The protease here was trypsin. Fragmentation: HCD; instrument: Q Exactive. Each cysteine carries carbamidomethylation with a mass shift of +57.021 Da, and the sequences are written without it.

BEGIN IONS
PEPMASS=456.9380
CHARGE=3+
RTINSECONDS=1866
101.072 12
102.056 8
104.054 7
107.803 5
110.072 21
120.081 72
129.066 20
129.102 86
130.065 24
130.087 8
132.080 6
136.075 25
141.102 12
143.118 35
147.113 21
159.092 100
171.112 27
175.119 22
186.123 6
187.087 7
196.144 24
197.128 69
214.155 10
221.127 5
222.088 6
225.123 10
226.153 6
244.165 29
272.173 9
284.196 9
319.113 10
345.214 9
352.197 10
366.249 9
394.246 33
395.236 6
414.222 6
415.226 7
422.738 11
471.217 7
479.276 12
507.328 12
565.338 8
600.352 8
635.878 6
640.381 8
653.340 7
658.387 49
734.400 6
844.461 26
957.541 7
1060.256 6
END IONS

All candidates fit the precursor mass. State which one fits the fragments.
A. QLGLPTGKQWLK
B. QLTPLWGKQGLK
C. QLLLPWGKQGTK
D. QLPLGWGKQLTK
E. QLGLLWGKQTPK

Chosen: E (QLGLLWGKQTPK).

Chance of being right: 99%
Fragment matches: a1 (101.072); y1-H2O (129.102); y1-NH3 (130.087); y1 (147.113); W immonium (159.092); a2 (214.155); b2-NH3 (225.123); y2-H2O (226.153); y2 (244.165); int LGL (284.196); y3 (345.214); b4-H2O (394.246); b4-NH3 (395.236); y7-NH3 2+ (414.222); int GKQT (415.226); y7 2+ (422.738); y8 2+ (479.276); b5-H2O (507.328); y6-H2O (640.381); y6 (658.387); y7 (844.461); y8 (957.541)